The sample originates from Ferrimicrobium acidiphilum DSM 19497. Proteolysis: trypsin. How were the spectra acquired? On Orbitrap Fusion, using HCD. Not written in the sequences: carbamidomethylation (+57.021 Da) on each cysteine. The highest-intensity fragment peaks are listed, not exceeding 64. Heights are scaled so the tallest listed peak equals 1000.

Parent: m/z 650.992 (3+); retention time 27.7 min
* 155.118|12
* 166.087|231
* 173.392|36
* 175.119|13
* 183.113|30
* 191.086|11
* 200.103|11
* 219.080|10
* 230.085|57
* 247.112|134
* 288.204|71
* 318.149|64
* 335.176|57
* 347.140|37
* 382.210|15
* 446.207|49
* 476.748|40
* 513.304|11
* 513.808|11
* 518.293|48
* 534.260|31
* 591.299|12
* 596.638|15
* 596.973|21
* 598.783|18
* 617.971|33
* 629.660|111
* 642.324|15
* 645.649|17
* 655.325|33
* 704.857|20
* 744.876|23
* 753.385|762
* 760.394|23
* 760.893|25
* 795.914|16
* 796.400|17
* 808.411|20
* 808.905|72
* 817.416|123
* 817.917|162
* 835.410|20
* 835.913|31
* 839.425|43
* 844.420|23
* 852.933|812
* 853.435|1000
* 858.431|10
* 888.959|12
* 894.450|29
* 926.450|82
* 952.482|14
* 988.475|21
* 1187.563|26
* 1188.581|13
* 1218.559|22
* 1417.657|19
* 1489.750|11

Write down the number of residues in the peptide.
The peptide is 16 residues long.

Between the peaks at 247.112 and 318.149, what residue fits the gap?
The match is alanine (A): gap 71.037, residue mass 71.037.

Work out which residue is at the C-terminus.
R, that is, arginine.

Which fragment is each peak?
| m/z | ion |
|---|---|
| 175.119 | y1 |
| 183.113 | b2-CH4SO |
| 191.086 | internal M[Oxidation]A-CO |
| 200.103 | internal AQ |
| 219.080 | internal M[Oxidation]A |
| 247.112 | b2 |
| 288.204 | y2 |
| 318.149 | b3 |
| 347.140 | internal M[Oxidation]AQ |
| 382.210 | b4-CH4SO |
| 446.207 | b4 |
| 476.748 | y7++ |
| 518.293 | y4 |
| 534.260 | y8++ |
| 598.783 | y9++ |
| 617.971 | y15+++ |
| 629.660 | p-CH4SO+++ |
| 642.324 | b6 |
| 655.325 | y10++ |
| 704.857 | y11++ |
| 744.876 | y12-NH3++ |
| 753.385 | y12++ |
| 808.411 | y13-H2O++ |
| 808.905 | y13-NH3++ |
| 817.416 | y13++ |
| 817.917 | y13++ 13C |
| 844.420 | y14-NH3++ |
| 852.933 | y14++ |
| 853.435 | y14++ 13C |
| 894.450 | y15-CH4SO++ |
| 926.450 | y15++ |
| 952.482 | y7 |

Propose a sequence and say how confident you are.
{"VM[Oxidation]AQPVIEDRYDTELR": 0.99}